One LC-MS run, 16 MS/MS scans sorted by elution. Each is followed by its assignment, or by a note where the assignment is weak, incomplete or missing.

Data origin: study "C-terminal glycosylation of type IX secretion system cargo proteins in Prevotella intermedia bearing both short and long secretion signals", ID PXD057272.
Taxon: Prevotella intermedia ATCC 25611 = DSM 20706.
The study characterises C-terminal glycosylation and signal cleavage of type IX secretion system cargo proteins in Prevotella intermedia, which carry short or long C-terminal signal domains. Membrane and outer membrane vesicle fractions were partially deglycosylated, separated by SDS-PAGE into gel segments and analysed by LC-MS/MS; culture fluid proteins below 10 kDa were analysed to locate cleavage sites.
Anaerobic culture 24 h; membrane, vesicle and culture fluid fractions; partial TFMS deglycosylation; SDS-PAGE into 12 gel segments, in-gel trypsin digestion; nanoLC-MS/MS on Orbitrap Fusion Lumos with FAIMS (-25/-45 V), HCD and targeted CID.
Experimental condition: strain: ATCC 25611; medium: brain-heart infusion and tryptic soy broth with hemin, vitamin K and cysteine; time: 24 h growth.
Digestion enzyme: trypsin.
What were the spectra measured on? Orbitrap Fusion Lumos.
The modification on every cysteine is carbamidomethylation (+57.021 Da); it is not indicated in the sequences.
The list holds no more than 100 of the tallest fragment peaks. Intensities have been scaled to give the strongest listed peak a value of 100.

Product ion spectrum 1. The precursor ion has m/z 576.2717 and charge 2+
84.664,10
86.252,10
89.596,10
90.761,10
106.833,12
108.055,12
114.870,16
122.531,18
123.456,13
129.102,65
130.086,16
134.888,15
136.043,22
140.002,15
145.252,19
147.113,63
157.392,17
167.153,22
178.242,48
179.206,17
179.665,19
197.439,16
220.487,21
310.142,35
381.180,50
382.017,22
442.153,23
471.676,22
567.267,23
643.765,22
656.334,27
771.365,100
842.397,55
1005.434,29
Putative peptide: no peptide assigned

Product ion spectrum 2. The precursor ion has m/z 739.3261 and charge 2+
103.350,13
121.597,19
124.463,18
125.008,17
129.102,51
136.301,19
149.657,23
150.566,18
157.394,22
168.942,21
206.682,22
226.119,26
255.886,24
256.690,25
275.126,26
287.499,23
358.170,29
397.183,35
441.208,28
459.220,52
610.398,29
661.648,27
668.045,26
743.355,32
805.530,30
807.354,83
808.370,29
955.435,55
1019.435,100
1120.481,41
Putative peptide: DNKTPDPSDMETK
P(correct): 0.90
Other possibilities: -
Mass error: -1.8 ppm; Intensity explained: 40%; Taxon: Prevotella intermedia
Peak labels: 129.102 = y1-H2O; 358.170 = b3; 441.208 = b4-H2O; 459.220 = b4; 807.354 = y7; 1019.435 = y9; 1120.481 = y10

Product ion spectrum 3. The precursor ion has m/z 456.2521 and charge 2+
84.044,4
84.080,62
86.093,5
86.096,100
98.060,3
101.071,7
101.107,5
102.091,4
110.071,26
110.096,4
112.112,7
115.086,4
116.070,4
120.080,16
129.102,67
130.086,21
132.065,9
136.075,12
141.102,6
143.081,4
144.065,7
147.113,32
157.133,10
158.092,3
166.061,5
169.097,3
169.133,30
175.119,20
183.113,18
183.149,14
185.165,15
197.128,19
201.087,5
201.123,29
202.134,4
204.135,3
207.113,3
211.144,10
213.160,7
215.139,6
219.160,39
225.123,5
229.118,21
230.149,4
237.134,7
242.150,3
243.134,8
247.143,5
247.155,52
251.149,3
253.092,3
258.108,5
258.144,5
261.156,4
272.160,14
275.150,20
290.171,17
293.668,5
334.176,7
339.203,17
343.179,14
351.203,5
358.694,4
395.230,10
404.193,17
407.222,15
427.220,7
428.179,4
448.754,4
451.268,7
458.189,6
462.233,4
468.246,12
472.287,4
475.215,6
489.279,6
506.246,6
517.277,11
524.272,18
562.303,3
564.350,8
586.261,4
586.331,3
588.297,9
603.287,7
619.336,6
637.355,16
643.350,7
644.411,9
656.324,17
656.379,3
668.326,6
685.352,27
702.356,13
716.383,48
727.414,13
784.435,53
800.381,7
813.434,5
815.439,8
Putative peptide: no reliable match

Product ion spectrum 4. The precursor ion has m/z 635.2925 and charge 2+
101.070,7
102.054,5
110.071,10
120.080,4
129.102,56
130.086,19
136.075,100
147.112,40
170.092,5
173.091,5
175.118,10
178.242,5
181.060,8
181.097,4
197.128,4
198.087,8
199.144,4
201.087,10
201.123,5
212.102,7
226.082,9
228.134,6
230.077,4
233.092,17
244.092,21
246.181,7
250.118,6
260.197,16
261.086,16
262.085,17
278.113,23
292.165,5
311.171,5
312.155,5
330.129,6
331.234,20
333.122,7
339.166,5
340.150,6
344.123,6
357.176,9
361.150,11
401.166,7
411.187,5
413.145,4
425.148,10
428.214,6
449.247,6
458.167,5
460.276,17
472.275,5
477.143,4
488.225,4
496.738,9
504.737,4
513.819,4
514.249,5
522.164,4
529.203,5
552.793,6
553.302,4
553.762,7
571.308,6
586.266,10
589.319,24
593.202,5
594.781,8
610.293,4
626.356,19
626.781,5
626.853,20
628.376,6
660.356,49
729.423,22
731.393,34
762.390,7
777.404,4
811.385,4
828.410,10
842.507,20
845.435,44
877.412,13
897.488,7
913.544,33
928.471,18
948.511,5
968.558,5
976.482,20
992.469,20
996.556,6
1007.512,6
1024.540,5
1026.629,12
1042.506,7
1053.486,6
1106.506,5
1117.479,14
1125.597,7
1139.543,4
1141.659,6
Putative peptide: YNM[Oxidation]NAAEEALK
P(correct): 0.99
Other possibilities: -
Mass error: -0.2 ppm; Intensity explained: 55%
Peak labels: 102.054 = Imm-E; 129.102 = y1-H2O; 130.086 = y1-NH3; 136.075 = Imm-Y; 147.112 = y1; 173.091 = int. AE-CO; 201.087 = int. AE; 250.118 = a2; 260.197 = y2; 261.086 = b2-NH3; 262.085 = int. NM[Oxidation]; 278.113 = b2; 330.129 = int. AEE; 331.234 = y3; 333.122 = int. M[Oxidation]NA; 361.150 = b3-CH4SO; 401.166 = int. AAEE; 425.148 = b3; 460.276 = y4; 488.225 = y9-NH3^2+; 496.738 = y9^2+; 522.164 = b4-NH3; 553.762 = y10^2+; 571.308 = y5-H2O; 589.319 = y5; 593.202 = b5-NH3; 626.781 = parent-NH3^2+; 660.356 = y6; 731.393 = y7; 828.410 = y8-NH3; 845.435 = y8; 928.471 = y9-CH4SO; 992.469 = y9; 1106.506 = y10
Probable co-eluting peptide: QDIAITRPEVK [z=2] - 244.092 = b2; 246.181 = y2; 357.176 = b3; 428.214 = b4; 472.275 = y4; 628.376 = y5; 729.423 = y6; 842.507 = y7; 913.544 = y8; 1024.540 = b9; 1026.629 = y9; 1141.659 = y10

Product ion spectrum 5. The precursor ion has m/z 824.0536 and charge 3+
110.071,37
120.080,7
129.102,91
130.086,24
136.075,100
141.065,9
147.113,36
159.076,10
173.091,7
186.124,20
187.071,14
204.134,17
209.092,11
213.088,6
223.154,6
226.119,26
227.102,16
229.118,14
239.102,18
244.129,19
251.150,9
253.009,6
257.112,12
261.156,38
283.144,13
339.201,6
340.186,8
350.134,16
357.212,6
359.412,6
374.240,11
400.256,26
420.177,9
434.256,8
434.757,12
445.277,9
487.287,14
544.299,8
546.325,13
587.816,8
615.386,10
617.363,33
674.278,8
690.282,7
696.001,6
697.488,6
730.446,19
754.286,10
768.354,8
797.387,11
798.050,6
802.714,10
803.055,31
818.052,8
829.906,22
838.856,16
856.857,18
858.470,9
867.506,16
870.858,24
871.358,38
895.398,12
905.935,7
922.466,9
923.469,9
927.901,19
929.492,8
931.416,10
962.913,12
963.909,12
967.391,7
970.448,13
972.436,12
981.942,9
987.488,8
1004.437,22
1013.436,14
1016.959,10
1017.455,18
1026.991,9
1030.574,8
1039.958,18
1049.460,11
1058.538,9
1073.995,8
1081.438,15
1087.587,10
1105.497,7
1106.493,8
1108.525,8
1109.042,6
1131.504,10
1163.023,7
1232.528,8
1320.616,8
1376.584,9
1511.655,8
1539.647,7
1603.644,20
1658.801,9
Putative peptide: M[Oxidation]GYDRDVNGGSGASGYHIATALNK
P(correct): 0.99
Other possibilities: -
Mass error: +1.9 ppm; Intensity explained: 51%
Peak labels: 110.071 = Imm-H; 129.102 = y1-H2O; 130.086 = y1-NH3; 136.075 = Imm-Y; 141.065 = b2-CH4SO; 147.113 = y1; 244.129 = y2-NH3; 261.156 = y2; 357.212 = y3-NH3; 374.240 = y3; 434.256 = y8^2+; 445.277 = y4; 544.299 = y10^2+; 546.325 = y5; 587.816 = y11^2+; 617.363 = y6; 690.282 = b6-CH4SO; 730.446 = y7; 754.286 = b6; 802.714 = parent-CH4SO^3+; 818.052 = parent-H2O^3+; 867.506 = y8; 870.858 = b17^2+; 871.358 = b17^2+ isotope; 962.913 = b19^2+; 967.391 = b8; 1004.437 = b20-H2O^2+; 1013.436 = b20^2+; 1030.574 = y9; 1039.958 = b21-H2O^2+; 1081.438 = b10; 1087.587 = y10; 1105.497 = b22^2+; 1232.528 = b13-CH4SO; 1376.584 = b15-CH4SO; 1539.647 = b16-CH4SO; 1603.644 = b16

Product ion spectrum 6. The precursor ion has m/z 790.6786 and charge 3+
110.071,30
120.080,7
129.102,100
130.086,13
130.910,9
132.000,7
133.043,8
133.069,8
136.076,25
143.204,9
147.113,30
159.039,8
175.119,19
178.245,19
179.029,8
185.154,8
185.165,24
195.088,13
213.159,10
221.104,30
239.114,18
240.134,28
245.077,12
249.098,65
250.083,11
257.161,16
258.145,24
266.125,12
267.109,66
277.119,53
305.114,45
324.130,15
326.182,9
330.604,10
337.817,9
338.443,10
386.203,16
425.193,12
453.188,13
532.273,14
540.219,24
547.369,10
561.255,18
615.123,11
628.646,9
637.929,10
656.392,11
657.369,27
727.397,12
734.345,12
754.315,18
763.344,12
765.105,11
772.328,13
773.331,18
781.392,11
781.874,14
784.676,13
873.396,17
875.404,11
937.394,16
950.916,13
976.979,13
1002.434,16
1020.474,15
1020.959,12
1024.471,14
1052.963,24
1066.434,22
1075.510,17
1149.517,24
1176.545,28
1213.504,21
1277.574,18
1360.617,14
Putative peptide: EHGFSVDEKQFEEEM[Oxidation]EQQK
P(correct): 0.90
Other possibilities: -
Mass error: +0.9 ppm; Intensity explained: 44%; Taxon: Prevotella intermedia
Peak labels: 110.071 = Imm-H; 120.080 = Imm-F; 129.102 = y1-H2O; 130.086 = y1-NH3; 147.113 = y1; 239.114 = a2; 249.098 = b2-H2O; 257.161 = y2-H2O; 258.145 = y2-NH3; 267.109 = b2; 324.130 = b3; 386.203 = y3-NH3; 453.188 = b4-H2O; 532.273 = y4; 540.219 = b5-H2O; 754.315 = b7-H2O; 772.328 = b7; 773.331 = b13-NH3^2+; 784.676 = parent-H2O^3+; 873.396 = y7-CH4SO; 937.394 = y7; 1002.434 = y8-CH4SO; 1066.434 = y8; 1213.504 = y9

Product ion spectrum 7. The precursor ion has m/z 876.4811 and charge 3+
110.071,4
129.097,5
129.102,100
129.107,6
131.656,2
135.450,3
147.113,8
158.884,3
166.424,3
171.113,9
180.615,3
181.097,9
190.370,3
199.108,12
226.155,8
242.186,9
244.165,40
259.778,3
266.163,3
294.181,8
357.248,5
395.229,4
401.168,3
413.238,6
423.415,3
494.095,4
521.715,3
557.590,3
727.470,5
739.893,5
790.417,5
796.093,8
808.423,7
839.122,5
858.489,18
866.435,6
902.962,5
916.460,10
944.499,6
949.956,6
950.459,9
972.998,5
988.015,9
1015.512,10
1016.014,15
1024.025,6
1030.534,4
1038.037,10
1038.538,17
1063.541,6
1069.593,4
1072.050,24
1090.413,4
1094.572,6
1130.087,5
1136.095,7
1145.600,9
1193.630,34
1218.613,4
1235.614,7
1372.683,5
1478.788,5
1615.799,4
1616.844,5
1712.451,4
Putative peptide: IKPTITSSLAHHESNHFKELLPK
P(correct): 0.90
Other possibilities: -
Mass error: -0.6 ppm; Intensity explained: 50%
Peak labels: 110.071 = Imm-H; 129.102 = y1-H2O; 147.113 = y1; 226.155 = y2-H2O; 242.186 = b2; 244.165 = y2; 357.248 = y3; 413.238 = int. PTIT; 727.470 = y6; 739.893 = y12^2+; 796.093 = y21^3+; 808.423 = y13^2+; 1038.037 = y18^2+; 1038.538 = y18^2+ isotope; 1094.572 = y19^2+; 1136.095 = b20^2+; 1193.630 = y21^2+; 1478.788 = y12; 1616.844 = b15

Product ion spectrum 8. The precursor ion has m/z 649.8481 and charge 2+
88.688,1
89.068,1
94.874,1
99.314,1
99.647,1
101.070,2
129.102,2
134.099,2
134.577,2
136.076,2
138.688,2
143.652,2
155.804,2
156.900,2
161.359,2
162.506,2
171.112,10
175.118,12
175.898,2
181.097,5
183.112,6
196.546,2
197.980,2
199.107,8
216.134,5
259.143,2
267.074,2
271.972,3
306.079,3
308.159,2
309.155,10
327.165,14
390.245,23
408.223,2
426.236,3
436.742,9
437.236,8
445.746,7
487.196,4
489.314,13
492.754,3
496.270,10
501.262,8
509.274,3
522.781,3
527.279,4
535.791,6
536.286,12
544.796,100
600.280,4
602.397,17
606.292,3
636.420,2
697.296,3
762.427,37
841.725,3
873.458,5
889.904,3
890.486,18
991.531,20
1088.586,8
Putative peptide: no confident match

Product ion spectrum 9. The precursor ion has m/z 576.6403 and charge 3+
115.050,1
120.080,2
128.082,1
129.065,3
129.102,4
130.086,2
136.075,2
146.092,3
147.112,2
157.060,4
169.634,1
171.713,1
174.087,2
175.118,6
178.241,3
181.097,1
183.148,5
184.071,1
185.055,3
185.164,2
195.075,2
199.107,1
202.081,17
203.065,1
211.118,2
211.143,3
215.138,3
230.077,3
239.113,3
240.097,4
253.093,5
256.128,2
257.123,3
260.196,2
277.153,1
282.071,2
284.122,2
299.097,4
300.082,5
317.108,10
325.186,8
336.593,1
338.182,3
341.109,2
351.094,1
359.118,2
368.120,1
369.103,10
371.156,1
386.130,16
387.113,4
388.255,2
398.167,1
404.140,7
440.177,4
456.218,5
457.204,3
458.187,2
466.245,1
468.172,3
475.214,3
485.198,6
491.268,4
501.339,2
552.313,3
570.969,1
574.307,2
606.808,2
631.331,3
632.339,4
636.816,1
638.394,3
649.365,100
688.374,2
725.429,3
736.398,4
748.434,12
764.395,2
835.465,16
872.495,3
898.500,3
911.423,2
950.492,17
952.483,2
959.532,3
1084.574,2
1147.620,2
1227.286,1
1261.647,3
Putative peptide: QQPLNSTSFSHLQLK
P(correct): 0.90
Other possibilities: -
Mass error: -0.7 ppm; Intensity explained: 14%
Peak labels: 120.080 = Imm-F; 129.102 = y1-H2O; 130.086 = y1-NH3; 147.112 = y1; 239.113 = b2-H2O; 240.097 = b2-NH3; 257.123 = b2; 260.196 = y2; 388.255 = y3; 491.268 = y13^3+; 501.339 = y4; 570.969 = parent-NH3^3+; 574.307 = y10^2+; 631.331 = y11^2+; 638.394 = y5; 725.429 = y6; 736.398 = y13^2+; 872.495 = y7; 959.532 = y8; 1147.620 = y10; 1261.647 = y11

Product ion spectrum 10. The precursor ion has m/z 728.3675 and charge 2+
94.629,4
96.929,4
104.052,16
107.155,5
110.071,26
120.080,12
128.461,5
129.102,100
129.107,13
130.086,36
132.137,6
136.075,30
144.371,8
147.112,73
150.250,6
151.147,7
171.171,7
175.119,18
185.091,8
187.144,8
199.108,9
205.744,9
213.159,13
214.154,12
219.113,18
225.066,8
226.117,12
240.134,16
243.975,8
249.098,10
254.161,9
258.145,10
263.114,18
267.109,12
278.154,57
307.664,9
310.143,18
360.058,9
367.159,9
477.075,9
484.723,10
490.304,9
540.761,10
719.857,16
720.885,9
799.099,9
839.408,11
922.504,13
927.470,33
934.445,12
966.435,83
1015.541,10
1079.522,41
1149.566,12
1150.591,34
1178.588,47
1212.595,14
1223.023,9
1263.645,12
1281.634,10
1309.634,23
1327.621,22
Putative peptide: unidentified

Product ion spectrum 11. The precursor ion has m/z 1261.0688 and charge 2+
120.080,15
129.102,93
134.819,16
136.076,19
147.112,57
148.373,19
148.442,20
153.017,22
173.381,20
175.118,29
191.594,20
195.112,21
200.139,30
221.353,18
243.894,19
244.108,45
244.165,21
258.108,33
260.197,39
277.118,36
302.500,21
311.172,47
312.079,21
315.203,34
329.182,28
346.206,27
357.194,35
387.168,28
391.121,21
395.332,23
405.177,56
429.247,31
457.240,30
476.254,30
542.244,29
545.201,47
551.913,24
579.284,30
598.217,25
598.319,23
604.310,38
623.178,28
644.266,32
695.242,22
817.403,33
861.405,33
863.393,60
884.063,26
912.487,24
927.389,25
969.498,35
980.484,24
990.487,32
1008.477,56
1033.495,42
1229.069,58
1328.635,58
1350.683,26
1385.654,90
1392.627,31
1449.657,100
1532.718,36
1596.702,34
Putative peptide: AKEQFEQFGPMMGLSNM[Oxidation]GDM[Oxidation]IK
P(correct): 0.75
Other possibilities: AKEQFEQFGPM[Oxidation]MGLSNMGDM[Oxidation]IK (confidence 0.05)
Peak labels, assuming the first: 120.080 = Imm-F; 129.102 = y1-H2O; 147.112 = y1; 200.139 = b2; 260.197 = y2; 311.172 = b3-H2O; 329.182 = b3; 387.168 = int. EQF-H2O; 405.177 = int. EQF; 429.247 = a4; 457.240 = b4; 579.284 = y5; 604.310 = b5; 861.405 = b7; 863.393 = y8-CH4SO; 927.389 = y8; 980.484 = a8; 1008.477 = b8; 1033.495 = y10-CH4SO; 1229.069 = parent-CH4SO^2+; 1392.627 = y13-CH4SO; 1449.657 = y14-CH4SO

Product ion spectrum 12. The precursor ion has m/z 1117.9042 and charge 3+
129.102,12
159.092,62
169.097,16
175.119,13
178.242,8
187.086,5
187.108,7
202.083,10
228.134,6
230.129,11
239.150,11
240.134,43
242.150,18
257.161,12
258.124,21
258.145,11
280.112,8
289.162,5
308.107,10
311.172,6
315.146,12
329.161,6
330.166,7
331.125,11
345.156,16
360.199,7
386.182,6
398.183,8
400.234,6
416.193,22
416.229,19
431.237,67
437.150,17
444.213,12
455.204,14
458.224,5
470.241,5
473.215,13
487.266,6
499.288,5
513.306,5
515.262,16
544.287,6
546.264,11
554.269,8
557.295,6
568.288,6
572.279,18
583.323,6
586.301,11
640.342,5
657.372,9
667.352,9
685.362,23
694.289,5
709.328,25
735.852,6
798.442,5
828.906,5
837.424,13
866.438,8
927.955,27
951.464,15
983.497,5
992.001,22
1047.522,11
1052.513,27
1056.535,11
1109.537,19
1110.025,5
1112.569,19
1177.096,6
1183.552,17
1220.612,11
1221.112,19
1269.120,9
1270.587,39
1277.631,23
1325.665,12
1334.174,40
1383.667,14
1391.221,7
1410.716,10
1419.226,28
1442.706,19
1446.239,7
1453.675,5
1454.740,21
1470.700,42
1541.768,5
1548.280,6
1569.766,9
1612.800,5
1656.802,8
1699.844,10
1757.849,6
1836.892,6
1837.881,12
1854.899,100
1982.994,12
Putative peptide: VSAWAGIINSELQKPTSVSLSMTNKYDAANR
P(correct): 0.99
Other possibilities: -
Mass error: -0.6 ppm; Intensity explained: 79%
Peak labels: 159.092 = Imm-W; 169.097 = b2-H2O; 175.119 = y1; 187.108 = b2; 202.083 = int. NS; 228.134 = int. IN; 230.129 = int. AW-CO; 240.134 = b3-H2O; 242.150 = int. LQ; 257.161 = int. QK; 258.124 = int. AW; 258.145 = b3; 289.162 = y2; 315.146 = int. WAG; 329.161 = int. AWA; 330.166 = int. SEL; 331.125 = int. NSE; 345.156 = int. SAW; 360.199 = y3; 386.182 = int. AWAG; 416.193 = int. SAWA; 431.237 = y4; 458.224 = int. SELQ; 487.266 = a5; 499.288 = int. ELQK; 515.262 = b5; 544.287 = a6; 546.264 = y5; 554.269 = b6-H2O; 572.279 = b6; 657.372 = a7; 667.352 = b7-H2O; 685.362 = b7; 709.328 = y6; 735.852 = y13^2+; 828.906 = y15^2+; 837.424 = y7; 927.955 = y17^2+; 951.464 = y8; 983.497 = y18-NH3^2+; 992.001 = y18^2+; 1047.522 = y19-NH3^2+; 1052.513 = y9; 1112.569 = y20^2+; 1177.096 = y21^2+; 1183.552 = y10; 1220.612 = y22^2+; 1221.112 = y22^2+ isotope; 1269.120 = y23-NH3^2+; 1270.587 = y11; 1277.631 = y23^2+; 1325.665 = y24-NH3^2+; 1334.174 = y24^2+; 1383.667 = y12; 1410.716 = y26-NH3^2+; 1419.226 = y26^2+; 1446.239 = y27-NH3^2+; 1453.675 = y13-NH3; 1454.740 = y27^2+; 1470.700 = y13; 1569.766 = y14; 1656.802 = y15; 1757.849 = y16; 1836.892 = y17-H2O; 1837.881 = y17-NH3; 1854.899 = y17; 1982.994 = y18
Probable co-eluting peptide: CFEVSAVYGLGWGHVFNHR [z=2] - 308.107 = b2; 437.150 = b3; 694.289 = b6; 866.438 = y7; 1109.537 = y9; 1442.706 = y12; 1541.768 = y13; 1699.844 = y15

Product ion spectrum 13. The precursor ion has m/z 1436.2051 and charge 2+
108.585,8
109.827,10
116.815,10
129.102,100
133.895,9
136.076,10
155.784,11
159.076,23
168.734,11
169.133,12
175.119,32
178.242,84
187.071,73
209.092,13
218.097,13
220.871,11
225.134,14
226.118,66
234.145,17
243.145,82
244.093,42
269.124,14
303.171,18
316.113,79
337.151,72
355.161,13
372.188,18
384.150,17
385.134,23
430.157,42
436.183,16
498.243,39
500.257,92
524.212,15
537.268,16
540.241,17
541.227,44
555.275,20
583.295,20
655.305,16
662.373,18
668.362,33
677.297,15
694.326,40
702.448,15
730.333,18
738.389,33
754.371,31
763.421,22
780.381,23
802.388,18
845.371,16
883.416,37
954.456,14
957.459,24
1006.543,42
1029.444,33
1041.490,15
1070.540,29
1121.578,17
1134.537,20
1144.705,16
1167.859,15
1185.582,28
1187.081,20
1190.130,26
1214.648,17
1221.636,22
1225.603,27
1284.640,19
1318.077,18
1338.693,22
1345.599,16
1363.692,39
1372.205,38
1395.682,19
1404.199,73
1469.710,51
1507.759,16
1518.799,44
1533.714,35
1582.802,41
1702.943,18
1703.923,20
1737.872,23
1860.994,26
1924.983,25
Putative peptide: DAENKPVEGTAILGQVDILNM[Oxidation]M[Oxidation]PNNR
P(correct): 0.90
Other possibilities: -
Mass error: +1.9 ppm; Intensity explained: 40%
Peak labels: 159.076 = a2; 175.119 = y1; 187.071 = b2; 316.113 = b3; 372.188 = int. ENK; 430.157 = b4; 500.257 = y4; 540.241 = b5-H2O; 541.227 = b5-NH3; 555.275 = int. PVEGTA; 583.295 = y5-CH4SO; 655.305 = b6; 730.333 = y6-CH4SO; 754.371 = b7; 883.416 = b8; 957.459 = y8-CH4SO; 1041.490 = b10; 1070.540 = y9-CH4SO; 1134.537 = y9; 1221.636 = y22^2+; 1225.603 = b12; 1284.640 = y11-CH4SO; 1338.693 = b13; 1404.199 = parent-CH4SO^2+; 1469.710 = y13-CH4SO; 1533.714 = y13; 1582.802 = y14-CH4SO; 1737.872 = b17; 1924.983 = y18-CH4SO

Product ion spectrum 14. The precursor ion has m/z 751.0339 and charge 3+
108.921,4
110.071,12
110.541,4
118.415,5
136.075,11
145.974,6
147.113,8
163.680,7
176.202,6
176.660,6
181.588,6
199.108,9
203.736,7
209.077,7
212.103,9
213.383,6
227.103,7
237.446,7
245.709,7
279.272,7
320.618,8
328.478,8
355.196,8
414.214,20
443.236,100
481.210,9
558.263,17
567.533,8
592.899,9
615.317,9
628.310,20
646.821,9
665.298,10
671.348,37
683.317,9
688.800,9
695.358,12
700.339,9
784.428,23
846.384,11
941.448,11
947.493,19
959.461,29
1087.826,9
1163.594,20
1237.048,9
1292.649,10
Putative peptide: unidentified

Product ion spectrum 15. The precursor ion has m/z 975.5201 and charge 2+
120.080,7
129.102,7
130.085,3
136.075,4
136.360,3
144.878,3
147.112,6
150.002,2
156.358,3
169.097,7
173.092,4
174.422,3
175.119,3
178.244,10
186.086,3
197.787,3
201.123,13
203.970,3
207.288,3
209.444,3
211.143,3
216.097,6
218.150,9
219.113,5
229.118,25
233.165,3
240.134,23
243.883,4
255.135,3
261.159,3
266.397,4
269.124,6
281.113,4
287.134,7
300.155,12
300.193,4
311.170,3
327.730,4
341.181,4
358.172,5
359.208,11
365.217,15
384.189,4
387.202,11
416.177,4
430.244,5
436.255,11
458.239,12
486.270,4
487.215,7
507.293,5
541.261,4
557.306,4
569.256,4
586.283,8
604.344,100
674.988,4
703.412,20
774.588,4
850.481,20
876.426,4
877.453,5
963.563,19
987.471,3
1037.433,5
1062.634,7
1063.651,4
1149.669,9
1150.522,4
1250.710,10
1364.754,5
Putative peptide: unidentified

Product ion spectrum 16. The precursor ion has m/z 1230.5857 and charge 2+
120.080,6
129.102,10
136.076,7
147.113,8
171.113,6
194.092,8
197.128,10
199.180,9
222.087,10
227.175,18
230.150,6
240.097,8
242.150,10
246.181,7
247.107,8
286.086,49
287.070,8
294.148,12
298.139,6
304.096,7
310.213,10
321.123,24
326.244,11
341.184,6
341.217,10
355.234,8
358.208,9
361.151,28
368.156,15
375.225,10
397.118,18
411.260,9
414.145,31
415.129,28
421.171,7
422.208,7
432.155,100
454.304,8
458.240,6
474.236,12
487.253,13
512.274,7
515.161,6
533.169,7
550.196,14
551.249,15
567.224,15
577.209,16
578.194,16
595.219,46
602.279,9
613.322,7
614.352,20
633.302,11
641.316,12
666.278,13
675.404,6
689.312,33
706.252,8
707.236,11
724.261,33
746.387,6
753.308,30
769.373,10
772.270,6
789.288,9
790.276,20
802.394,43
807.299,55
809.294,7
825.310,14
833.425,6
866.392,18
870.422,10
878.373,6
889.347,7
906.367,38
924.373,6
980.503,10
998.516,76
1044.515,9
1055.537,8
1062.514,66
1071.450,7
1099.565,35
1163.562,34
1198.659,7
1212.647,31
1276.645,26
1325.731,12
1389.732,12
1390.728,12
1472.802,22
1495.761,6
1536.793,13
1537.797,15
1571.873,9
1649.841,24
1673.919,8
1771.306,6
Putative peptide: [Acetyl]-M[Oxidation]NQYETVFILTPVLSDEQM[Oxidation]K
P(correct): 0.99
Other possibilities: -
Mass error: -1.3 ppm; Intensity explained: 74%; Taxon: Prevotella intermedia
Peak labels: 120.080 = Imm-F; 129.102 = y1-H2O; 136.076 = Imm-Y; 147.113 = y1; 197.128 = int. PV; 199.180 = int. IL-CO; 227.175 = int. IL; 230.150 = y2-CH4SO; 240.097 = b2-CH4SO; 286.086 = b2-H2O; 287.070 = b2-NH3; 294.148 = y2; 304.096 = b2; 310.213 = int. PVL; 358.208 = y3-CH4SO; 368.156 = b3-CH4SO; 411.260 = int. LTPV; 414.145 = b3-H2O; 415.129 = b3-NH3; 421.171 = int. QYE; 422.208 = y3; 432.155 = b3; 487.253 = y4-CH4SO; 512.274 = int. PVLSD; 551.249 = y4; 567.224 = a4; 577.209 = b4-H2O; 578.194 = b4-NH3; 595.219 = b4; 602.279 = y5-CH4SO; 641.316 = int. PVLSDE; 666.278 = y5; 689.312 = y6-CH4SO; 706.252 = b5-H2O; 707.236 = b5-NH3; 724.261 = b5; 753.308 = y6; 802.394 = y7-CH4SO; 807.299 = b6-H2O; 825.310 = b6; 866.392 = y7; 906.367 = b7-H2O; 924.373 = b7; 998.516 = y9-CH4SO; 1062.514 = y9; 1071.450 = b8; 1099.565 = y10-CH4SO; 1163.562 = y10; 1212.647 = y11-CH4SO; 1276.645 = y11; 1325.731 = y12-CH4SO; 1389.732 = y12; 1390.728 = y12 isotope; 1472.802 = y13-CH4SO; 1536.793 = y13; 1537.797 = y13 isotope; 1571.873 = y14-CH4SO